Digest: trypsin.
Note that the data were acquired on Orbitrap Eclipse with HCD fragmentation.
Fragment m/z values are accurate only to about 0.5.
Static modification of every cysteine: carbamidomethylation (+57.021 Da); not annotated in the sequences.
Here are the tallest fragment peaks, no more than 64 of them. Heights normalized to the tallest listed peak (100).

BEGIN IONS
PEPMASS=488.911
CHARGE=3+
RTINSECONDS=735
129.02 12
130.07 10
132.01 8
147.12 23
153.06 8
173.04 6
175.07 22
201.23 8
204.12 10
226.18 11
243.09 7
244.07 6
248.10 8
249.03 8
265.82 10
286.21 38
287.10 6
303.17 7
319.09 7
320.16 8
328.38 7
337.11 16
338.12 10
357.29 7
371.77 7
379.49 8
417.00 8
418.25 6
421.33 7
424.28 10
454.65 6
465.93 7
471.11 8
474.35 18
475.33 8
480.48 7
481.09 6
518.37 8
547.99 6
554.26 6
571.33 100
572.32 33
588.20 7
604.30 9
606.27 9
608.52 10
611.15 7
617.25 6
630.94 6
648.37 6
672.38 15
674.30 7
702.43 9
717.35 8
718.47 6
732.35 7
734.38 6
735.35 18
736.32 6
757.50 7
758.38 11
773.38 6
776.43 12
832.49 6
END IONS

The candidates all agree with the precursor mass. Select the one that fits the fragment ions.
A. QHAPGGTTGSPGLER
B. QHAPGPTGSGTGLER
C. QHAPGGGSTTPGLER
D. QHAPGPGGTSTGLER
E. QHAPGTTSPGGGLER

Choice C (QHAPGGGSTTPGLER).

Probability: 0.99
Interpreted peaks: 571.33 y5; 286.21 y5(2+); 572.32 y5 M+1; 175.07 y1; 474.35 y4; 337.11 b3; 672.38 y6; 248.10 b2-H2O; 320.16 b3-NH3; 319.09 b3-H2O; 674.30 b8-H2O; 303.17 b7(2+); 588.20 b7-NH3; 554.26 y5-NH3; 773.38 y7